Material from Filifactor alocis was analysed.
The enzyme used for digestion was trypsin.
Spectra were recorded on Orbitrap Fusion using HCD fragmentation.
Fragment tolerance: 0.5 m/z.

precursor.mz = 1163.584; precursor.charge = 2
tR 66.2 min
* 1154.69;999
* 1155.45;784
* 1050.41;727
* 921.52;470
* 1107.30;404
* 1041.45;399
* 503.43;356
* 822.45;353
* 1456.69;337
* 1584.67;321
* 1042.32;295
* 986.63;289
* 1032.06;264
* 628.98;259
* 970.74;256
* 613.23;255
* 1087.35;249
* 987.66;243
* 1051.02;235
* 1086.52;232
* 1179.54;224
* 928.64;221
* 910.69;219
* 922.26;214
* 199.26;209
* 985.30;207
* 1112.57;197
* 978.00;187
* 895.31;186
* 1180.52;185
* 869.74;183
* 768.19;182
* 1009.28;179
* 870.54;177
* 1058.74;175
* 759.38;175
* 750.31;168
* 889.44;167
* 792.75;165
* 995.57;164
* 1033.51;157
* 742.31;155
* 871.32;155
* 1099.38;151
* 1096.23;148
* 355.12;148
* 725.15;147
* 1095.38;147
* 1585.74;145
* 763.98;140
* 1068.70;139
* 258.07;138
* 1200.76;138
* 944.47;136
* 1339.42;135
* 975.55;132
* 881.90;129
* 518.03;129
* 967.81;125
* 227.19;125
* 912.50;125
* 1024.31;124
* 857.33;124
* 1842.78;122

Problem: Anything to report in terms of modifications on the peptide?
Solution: The answer is no.

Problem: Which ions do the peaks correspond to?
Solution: {"503.43": "y5", "822.45": "y7 +YR", "921.52": "y8 +V", "1179.54": "y10 +EE", "1456.69": "y12 +NY", "1584.67": "y13 +Q", "857.33": "y14^2+ +E", "1842.78": "y15 +E", "986.63": "y16^2+ +E", "1107.30": "y18^2+ +LQ", "227.19": "b2 +LL", "355.12": "b3 +Q", "613.23": "b5 +EE", "742.31": "b6 +E", "912.50": "b14^2+", "1033.51": "y9-NH3", "725.15": "b6-NH3", "199.26": "a2", "1041.45": "b17^2+ or y17-H2O^2+", "1050.41": "y9 or y17^2+", "1154.69": "prec-H2O^2+", "1180.52": "y10 M+1", "1585.74": "y13 M+1"}

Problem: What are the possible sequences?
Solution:
  LLQEEEQNYEEVYRGSIVK (high, 99%)

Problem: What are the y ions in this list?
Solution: y5, y7, y8, y10, y12, y13, y14, y15, y16 and y18.

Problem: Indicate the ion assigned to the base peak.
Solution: Ion prec-H2O^2+ is the peak at m/z 1154.69: the whole peptide after loss of water.

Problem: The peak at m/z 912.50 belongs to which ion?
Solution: Identity of m/z 912.50: b14^2+ - the first 14 residues (LLQEEEQNYEEVYR), charge 2+.

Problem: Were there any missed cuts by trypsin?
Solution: n = 1; after R14.